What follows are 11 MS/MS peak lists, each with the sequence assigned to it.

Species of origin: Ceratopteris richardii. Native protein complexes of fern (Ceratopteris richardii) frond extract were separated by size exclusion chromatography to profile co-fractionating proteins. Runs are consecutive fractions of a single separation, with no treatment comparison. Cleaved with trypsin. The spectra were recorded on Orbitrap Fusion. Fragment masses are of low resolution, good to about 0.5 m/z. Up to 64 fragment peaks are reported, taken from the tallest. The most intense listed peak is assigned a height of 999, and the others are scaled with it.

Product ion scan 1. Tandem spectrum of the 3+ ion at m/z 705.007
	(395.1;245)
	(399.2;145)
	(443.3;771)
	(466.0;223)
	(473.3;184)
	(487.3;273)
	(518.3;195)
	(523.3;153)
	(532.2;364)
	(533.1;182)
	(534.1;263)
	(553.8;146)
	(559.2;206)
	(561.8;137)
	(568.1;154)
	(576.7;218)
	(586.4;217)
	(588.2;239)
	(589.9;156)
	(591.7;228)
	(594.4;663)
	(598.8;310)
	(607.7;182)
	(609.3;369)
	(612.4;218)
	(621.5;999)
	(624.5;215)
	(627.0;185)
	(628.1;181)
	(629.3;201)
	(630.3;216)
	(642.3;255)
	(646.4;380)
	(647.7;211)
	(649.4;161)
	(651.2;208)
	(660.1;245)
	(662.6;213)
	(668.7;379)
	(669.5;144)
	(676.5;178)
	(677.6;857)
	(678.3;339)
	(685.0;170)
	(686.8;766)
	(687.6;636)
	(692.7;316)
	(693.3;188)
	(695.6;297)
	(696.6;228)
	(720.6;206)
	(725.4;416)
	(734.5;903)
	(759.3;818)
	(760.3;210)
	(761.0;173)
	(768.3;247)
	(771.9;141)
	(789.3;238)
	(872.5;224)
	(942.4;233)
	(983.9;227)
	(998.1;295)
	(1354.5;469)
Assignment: EPQEQLSENDALIQDQQK - 90%
Calculated monoisotopic mass: 2111.9971 Da; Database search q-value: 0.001
Fragment matches: y4 (518.3); b10-H2O++ (576.7); b11-H2O++ or b5 (612.4); b11++ (621.5); y5-NH3 (629.3); y5 (646.4); y11++ (651.2); b12-H2O++ (668.7); b12++ (677.6); b6 (725.4); b13++ (734.5); y6 (759.3); y6 isotope (760.3); b14-H2O++ (789.3); y7 (872.5); b12 (1354.5)

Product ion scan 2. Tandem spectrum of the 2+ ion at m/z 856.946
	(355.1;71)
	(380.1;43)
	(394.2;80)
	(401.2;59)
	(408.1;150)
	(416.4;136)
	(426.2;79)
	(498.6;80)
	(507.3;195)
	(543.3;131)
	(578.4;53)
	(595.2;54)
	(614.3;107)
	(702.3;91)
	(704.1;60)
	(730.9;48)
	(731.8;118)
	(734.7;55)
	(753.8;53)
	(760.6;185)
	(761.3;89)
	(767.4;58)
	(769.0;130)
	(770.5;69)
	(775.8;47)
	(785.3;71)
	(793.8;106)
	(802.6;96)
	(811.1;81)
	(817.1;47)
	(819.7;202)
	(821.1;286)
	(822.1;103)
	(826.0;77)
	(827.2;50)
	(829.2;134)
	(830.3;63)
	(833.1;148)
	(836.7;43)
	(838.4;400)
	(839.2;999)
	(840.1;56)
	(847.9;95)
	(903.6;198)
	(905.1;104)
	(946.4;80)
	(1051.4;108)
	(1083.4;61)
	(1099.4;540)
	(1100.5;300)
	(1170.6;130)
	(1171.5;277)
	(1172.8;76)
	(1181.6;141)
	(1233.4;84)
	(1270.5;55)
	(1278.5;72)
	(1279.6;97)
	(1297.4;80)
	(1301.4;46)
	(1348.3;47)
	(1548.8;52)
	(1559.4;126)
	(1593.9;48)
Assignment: ASTIAVAPQDQSQPTAK - 90%
Calculated monoisotopic mass: 1711.8741 Da; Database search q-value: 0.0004
Fragment matches: b4-H2O (355.1); y4 or a5 (416.4); b5-H2O (426.2); b6 (543.3); b7 (614.3); y15-H2O++ (769.0); b9 (839.2); b9 isotope (840.1); prec-H2O++ (847.9); y10 (1099.4); y10 isotope (1100.5); y11 (1170.6); b13-H2O (1279.6); b13 (1297.4); b16-H2O (1548.8)

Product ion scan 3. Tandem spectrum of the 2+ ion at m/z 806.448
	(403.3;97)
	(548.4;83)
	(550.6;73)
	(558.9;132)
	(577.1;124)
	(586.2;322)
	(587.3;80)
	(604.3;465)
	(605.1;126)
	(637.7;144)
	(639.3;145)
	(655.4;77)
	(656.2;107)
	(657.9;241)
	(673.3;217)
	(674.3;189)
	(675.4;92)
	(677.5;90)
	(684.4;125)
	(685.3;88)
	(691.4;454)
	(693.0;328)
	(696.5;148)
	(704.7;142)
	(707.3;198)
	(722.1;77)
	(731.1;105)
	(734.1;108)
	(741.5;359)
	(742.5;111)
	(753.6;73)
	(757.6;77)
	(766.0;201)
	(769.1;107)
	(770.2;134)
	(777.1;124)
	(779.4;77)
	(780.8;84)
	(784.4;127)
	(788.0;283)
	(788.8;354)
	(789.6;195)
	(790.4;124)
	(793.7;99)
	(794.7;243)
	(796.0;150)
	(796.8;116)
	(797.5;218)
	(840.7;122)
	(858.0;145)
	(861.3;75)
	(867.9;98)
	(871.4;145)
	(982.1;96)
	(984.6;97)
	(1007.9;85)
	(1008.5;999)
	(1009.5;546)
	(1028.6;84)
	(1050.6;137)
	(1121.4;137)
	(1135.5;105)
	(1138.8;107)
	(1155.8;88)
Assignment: VQQTFPAVPIIGDAR - 90%
Calculated monoisotopic mass: 1610.8780 Da; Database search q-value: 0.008
Fragment matches: b5-H2O (586.2); b5 (604.3); b5 isotope (605.1); a6 (673.3); b6-NH3 (684.4); y13++ (693.0); y7 (741.5); y7 isotope (742.5); prec-H2O++ (797.5); b8 (871.4); y10 (1008.5); y10 isotope (1009.5)

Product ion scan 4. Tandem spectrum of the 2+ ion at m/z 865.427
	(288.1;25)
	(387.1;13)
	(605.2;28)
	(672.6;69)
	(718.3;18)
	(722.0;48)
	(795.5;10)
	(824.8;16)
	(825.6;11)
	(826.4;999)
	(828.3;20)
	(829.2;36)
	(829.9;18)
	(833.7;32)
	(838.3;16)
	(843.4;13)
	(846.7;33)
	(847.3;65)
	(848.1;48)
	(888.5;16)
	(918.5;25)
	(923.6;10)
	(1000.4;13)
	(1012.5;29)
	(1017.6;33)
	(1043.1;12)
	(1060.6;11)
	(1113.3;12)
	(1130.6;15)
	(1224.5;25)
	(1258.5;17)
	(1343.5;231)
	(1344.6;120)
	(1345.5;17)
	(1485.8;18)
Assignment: SAEVPGEATAVLVDEDK - 90%
Calculated monoisotopic mass: 1728.8418 Da; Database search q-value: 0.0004
Fragment matches: b3 (288.1); y5 (605.2); y13++ (672.6); y6 (718.3); y14++ (722.0); b11 (1012.5); b13 (1224.5); y13 (1343.5); y13 isotope (1344.6)

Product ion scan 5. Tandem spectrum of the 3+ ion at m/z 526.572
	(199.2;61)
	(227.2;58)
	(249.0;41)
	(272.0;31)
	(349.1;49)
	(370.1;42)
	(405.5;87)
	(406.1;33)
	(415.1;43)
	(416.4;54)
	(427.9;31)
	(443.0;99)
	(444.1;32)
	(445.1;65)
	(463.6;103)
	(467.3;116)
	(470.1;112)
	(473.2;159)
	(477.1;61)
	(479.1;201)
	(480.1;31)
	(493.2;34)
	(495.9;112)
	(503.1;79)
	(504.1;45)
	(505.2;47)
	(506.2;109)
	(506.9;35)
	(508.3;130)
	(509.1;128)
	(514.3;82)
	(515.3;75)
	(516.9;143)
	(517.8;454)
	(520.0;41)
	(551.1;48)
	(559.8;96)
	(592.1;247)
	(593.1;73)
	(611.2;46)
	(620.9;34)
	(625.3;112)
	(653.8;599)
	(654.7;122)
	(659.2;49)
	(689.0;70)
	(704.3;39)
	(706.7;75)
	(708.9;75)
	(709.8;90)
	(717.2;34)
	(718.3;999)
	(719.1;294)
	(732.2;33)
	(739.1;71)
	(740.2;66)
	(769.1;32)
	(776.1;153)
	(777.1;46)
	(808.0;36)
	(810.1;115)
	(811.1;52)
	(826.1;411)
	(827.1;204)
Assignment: AAEGMQTSHFDEVR - 99%
Calculated monoisotopic mass: 1576.6940 Da; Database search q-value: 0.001
Fragment matches: b3 (272.0); y8++ (495.9); y9++ (559.8); y10++ (625.3); y11++ (653.8); y12++ (718.3); b8 (776.1); b8 isotope (777.1)

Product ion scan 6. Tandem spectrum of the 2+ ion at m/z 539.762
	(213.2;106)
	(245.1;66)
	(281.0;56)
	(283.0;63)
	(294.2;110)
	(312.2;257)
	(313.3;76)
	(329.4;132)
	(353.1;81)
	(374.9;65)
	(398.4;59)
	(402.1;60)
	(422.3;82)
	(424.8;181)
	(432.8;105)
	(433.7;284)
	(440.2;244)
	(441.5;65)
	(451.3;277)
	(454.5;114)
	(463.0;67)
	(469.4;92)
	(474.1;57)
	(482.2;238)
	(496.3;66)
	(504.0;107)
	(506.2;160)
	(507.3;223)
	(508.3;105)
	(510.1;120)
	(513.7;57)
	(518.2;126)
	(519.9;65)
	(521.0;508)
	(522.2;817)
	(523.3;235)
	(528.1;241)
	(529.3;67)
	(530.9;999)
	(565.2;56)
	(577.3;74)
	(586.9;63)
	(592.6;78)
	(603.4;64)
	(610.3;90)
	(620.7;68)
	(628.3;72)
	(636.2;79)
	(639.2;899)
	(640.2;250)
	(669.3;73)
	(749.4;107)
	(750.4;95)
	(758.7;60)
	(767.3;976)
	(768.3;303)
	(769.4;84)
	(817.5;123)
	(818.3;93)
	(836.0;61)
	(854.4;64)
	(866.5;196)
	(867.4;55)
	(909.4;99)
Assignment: DPVQTSFER - 99%
Calculated monoisotopic mass: 1077.5091 Da; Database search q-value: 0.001
Fragment matches: b2 (213.2); b3-H2O (294.2); b3 (312.2); b4-H2O (422.3); y7++ (433.7); b4 (440.2); y3 (451.3); y8++ (482.2); prec-H2O++ (530.9); b6-H2O (610.3); b6 (628.3); y5 (639.2); y5 isotope (640.2); y6-H2O (749.4); y6 (767.3); y6 isotope (768.3); y7 (866.5); y7 isotope (867.4)

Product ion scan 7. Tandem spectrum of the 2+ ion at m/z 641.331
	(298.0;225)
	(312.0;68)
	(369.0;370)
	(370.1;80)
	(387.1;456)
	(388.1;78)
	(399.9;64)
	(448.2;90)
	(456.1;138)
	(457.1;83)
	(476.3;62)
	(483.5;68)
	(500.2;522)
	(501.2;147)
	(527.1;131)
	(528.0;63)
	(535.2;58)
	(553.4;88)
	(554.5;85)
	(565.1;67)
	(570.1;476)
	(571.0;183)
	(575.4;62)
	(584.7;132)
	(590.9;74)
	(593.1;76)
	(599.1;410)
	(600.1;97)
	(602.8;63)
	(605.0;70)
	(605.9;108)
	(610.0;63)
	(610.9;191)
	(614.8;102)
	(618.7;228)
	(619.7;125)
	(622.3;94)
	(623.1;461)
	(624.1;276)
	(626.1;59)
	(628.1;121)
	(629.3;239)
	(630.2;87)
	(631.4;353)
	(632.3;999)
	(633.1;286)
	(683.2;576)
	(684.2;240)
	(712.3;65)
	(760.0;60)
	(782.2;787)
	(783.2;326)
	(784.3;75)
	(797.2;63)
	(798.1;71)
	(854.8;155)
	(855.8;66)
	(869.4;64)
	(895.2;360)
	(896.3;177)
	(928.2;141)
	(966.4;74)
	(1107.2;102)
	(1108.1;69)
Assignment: [Acetyl]-ADSAIVLNSGHR - 99%
Calculated monoisotopic mass: 1280.6473 Da; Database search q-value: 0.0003
Fragment matches: b3-H2O (298.0); y2 (312.0); y3 (369.0); y3 isotope (370.1); b4 (387.1); b4 isotope (388.1); y8++ (448.2); y4 (456.1); b5 (500.2); b5 isotope (501.2); y10++ (527.1); y5 (570.1); y5 isotope (571.0); y11++ (584.7); b6 (599.1); b6 isotope (600.1); prec-H2O++ (632.3); y6 (683.2); y6 isotope (684.2); b7 (712.3); y7 (782.2); y7 isotope (783.2); y8 (895.2); y9 (966.4); b11 (1107.2); b11 isotope (1108.1)

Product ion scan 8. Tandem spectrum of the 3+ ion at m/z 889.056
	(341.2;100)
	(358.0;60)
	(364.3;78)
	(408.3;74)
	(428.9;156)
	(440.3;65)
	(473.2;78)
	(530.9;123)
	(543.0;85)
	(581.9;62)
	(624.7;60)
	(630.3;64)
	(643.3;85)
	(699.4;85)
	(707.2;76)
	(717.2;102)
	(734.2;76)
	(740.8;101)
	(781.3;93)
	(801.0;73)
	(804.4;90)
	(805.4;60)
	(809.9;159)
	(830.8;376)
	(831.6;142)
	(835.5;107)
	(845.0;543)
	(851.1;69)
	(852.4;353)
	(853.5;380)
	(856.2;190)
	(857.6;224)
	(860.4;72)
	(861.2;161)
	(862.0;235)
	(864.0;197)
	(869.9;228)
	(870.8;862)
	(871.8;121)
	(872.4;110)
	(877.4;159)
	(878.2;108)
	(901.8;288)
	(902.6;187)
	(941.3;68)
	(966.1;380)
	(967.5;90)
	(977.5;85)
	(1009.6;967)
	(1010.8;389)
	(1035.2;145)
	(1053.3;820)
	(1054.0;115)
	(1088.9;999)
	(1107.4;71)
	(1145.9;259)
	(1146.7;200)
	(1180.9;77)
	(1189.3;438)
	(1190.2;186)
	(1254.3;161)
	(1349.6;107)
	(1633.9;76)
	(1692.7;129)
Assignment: GTESDASSELPTEMQEPQEDSNRK - 90%
Calculated monoisotopic mass: 2664.1457 Da; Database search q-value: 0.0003
Fragment matches: b7-H2O (630.3); a8 (707.2); b8-H2O (717.2); y14++ (845.0); y15++ (901.8); y16++ (966.1); b10 (977.5); y17++ (1009.6); y18++ (1053.3); y19++ (1088.9); y20++ (1145.9); y21++ (1189.3); y22++ (1254.3); b16 (1692.7)

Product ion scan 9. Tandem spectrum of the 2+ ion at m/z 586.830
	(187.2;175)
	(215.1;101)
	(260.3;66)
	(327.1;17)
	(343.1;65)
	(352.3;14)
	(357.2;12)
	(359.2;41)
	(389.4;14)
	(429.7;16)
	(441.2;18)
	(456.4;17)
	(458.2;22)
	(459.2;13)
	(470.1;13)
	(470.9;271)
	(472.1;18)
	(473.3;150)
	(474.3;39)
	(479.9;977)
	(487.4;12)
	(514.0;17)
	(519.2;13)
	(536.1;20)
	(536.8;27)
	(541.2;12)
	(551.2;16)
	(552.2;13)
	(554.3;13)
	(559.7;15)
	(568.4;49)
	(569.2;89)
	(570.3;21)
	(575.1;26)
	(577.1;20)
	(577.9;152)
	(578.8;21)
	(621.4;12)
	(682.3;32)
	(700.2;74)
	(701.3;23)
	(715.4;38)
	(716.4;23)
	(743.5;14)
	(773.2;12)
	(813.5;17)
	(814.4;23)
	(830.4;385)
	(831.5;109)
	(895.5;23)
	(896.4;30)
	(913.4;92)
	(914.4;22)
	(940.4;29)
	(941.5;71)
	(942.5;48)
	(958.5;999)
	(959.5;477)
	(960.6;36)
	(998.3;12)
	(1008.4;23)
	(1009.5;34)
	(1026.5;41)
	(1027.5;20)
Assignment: TIQDEINVLK - 99%
Calculated monoisotopic mass: 1171.6449 Da; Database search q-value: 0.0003
Fragment matches: a2 (187.2); b2 (215.1); y2 (260.3); b3 (343.1); y3 (359.2); b4 (458.2); y8-H2O++ (470.9); y4 (473.3); y4 isotope (474.3); y8++ (479.9); y5-H2O (568.4); b5-H2O (569.2); prec-H2O++ (577.9); b6-H2O (682.3); b6 (700.2); b6 isotope (701.3); y6 (715.4); y6 isotope (716.4); b7 (814.4); y7 (830.4); y7 isotope (831.5); b8-H2O (895.5); b8-NH3 (896.4); b8 (913.4); b8 isotope (914.4); y8-H2O (940.4); y8-NH3 (941.5); y8-NH3 isotope (942.5); y8 (958.5); y8 isotope (959.5); b9-H2O (1008.4); b9-NH3 (1009.5); b9 (1026.5); b9 isotope (1027.5)

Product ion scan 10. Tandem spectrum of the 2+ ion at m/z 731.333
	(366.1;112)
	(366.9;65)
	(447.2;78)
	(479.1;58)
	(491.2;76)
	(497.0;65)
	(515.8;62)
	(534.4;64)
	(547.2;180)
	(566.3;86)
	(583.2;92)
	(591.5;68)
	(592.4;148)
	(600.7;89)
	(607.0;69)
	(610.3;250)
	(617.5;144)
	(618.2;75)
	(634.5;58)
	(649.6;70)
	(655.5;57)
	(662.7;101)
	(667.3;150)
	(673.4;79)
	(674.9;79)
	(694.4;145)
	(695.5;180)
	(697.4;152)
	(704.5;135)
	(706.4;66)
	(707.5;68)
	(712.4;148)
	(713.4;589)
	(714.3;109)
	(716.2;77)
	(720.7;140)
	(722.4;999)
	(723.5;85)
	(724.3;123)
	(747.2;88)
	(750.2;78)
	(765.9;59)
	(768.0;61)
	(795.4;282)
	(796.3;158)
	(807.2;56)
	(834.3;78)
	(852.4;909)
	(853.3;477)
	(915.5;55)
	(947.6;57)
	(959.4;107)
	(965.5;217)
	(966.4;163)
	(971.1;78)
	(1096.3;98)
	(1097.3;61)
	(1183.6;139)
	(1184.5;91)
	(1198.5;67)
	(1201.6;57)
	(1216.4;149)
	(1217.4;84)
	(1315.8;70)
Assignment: YDSMLGTFDADVK - 99%
Calculated monoisotopic mass: 1460.6493 Da; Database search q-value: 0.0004
Fragment matches: b3 (366.1); b4-H2O (479.1); y5 (547.2); y11-H2O++ (583.2); y11++ (592.4); b5 (610.3); b6 (667.3); y6 (694.4); prec-H2O++ (722.4); y7 (795.4); y7 isotope (796.3); y8 (852.4); y8 isotope (853.3); b8 (915.5); y9 (965.5); y9 isotope (966.4); y11 (1183.6); y11 isotope (1184.5); b11-H2O (1198.5); b11 (1216.4); b11 isotope (1217.4)

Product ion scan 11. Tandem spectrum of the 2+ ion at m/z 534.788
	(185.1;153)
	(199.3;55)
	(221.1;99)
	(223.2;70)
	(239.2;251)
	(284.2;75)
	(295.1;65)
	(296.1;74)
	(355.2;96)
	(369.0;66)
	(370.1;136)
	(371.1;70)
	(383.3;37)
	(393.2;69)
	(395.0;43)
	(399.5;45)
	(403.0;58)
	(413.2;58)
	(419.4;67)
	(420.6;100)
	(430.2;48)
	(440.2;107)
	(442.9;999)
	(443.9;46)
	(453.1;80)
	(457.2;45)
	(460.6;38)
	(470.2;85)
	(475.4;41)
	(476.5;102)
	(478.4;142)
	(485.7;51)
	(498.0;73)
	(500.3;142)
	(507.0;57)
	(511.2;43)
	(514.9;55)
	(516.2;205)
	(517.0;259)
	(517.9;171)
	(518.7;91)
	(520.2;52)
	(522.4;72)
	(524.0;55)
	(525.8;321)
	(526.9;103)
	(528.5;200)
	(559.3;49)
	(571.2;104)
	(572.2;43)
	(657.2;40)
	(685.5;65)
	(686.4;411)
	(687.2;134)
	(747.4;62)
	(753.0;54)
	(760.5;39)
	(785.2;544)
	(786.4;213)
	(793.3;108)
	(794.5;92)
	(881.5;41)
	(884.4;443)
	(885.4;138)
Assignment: LAVVDASHEK - 99%
Calculated monoisotopic mass: 1067.5611 Da; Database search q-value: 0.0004
Fragment matches: b2 (185.1); b3 (284.2); a4 (355.2); b4 (383.3); y3 (413.2); y8++ (442.9); y9++ (478.4); y4 (500.3); prec-H2O++ (525.8); y5 (571.2); y5 isotope (572.2); y6 (686.4); y6 isotope (687.2); y7 (785.2); y7 isotope (786.4); b8 (793.3); y8 (884.4); y8 isotope (885.4)